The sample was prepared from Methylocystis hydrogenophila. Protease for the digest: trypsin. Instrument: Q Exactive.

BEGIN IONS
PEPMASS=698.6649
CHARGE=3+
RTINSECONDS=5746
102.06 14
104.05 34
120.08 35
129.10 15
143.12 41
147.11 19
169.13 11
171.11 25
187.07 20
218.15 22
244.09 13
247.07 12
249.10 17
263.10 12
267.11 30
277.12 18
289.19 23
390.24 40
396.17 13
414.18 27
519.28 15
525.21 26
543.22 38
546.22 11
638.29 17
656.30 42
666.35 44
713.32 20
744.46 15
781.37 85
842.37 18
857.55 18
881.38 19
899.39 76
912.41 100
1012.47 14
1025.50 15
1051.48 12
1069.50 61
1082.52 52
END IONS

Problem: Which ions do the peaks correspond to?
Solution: 147.11 = y1 +K, 218.15 = y2 +A, 289.19 = y3 +A, 390.24 = y4 +T, 519.28 = y5 +E, 666.35 = y6 +F, 781.37 = y7 +D, 912.41 = y8 +M, 1025.50 = y9 +L, 1082.52 = y10 +G, 267.11 = b2 +EH, 414.18 = b3 +F, 543.22 = b4 +E, 656.30 = b5 +I, 713.32 = b6 +G, 842.37 = b7 +E, 899.39 = b8 +G, 1012.47 = b9 +L, 1069.50 = b10 +G, 129.10 = y1-18, 249.10 = b2-18, 396.17 = b3-18, 525.21 = b4-18, 638.29 = b5-18, 881.38 = b8-18, 1051.48 = b10-18, 102.06 = a1, 143.12 = int IG-28, 171.11 = int IG, 187.07 = int GE, 244.09 = int GEG, 247.07 = int MD, 263.10 = int DF, 277.12 = int FE, 104.05 = imm M, 120.08 = imm F

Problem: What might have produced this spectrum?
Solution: EHFEIGEGLGLMDFETAAK
ID confidence: very strong

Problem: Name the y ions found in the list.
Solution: y1, y2, y3, y4, y5, y6, y7, y8, y9 and y10.

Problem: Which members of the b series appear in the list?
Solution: b2, b3, b4, b5, b6, b7, b8, b9 and b10.